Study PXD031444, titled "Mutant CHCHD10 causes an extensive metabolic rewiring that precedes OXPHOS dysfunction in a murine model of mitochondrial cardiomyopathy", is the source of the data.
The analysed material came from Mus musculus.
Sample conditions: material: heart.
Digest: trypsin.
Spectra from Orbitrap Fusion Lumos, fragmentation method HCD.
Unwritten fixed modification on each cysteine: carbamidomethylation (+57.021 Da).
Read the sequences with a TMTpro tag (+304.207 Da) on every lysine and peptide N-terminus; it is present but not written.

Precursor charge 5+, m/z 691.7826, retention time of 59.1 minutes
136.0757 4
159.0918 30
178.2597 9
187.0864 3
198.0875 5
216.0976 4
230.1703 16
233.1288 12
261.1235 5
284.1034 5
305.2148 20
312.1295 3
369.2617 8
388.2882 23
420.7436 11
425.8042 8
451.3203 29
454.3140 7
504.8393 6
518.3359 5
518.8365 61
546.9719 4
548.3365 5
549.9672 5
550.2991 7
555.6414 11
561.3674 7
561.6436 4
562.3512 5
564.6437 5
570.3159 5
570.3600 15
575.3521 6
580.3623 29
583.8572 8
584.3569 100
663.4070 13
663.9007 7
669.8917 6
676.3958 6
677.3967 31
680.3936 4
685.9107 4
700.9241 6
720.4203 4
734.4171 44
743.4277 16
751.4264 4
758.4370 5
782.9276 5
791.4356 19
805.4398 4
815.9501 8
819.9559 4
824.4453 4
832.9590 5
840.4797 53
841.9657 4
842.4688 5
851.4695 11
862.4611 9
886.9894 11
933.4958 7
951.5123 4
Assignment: KLGEMWNNTAADDKQPYEK
Probability correct: 99%
Matched intensity: 74%
Taxon: Mus musculus
Order not shown by the fragments: K14-Q15
Annotated peaks:
136.0757 4 Y immonium
159.0918 30 W immonium
178.2597 9 none
187.0864 3 none
198.0875 5 internal-NT-H2O
216.0976 4 internal-NT
230.1703 16 none
233.1288 12 internal-PY-CO
261.1235 5 internal-PY
284.1034 5 none
305.2148 20 whole tag
312.1295 3 none
369.2617 8 b1^2
388.2882 23 none
420.7436 11 y4^2
425.8042 8 b2^2
451.3203 29 y1
454.3140 7 b3^2
504.8393 6 none
518.3359 5 none
518.8365 61 b4^2
546.9719 4 none
548.3365 5 internal-DK
549.9672 5 none
550.2991 7 none
555.6414 11 none
561.3674 7 internal-KQ
561.6436 4 none
562.3512 5 y2-H2O
564.6437 5 none
570.3159 5 none
570.3600 15 none
575.3521 6 b5-H2O^2
580.3623 29 y2
583.8572 8 none
584.3569 100 b5^2
663.4070 13 none
663.9007 7 none
669.8917 6 none
676.3958 6 internal-DKQ
677.3967 31 b6^2
680.3936 4 none
685.9107 4 none
700.9241 6 y6^2
720.4203 4 none
734.4171 44 b7^2
743.4277 16 y3
751.4264 4 none
758.4370 5 y7^2
782.9276 5 b8-NH3^2
791.4356 19 b8^2
805.4398 4 none
815.9501 8 y8^2
819.9559 4 none
824.4453 4 none
832.9590 5 b9-H2O^2
840.4797 53 y4
841.9657 4 b9^2
842.4688 5 y9-H2O^2
851.4695 11 y9^2
862.4611 9 none
886.9894 11 y10^2
933.4958 7 none
951.5123 4 y5-NH3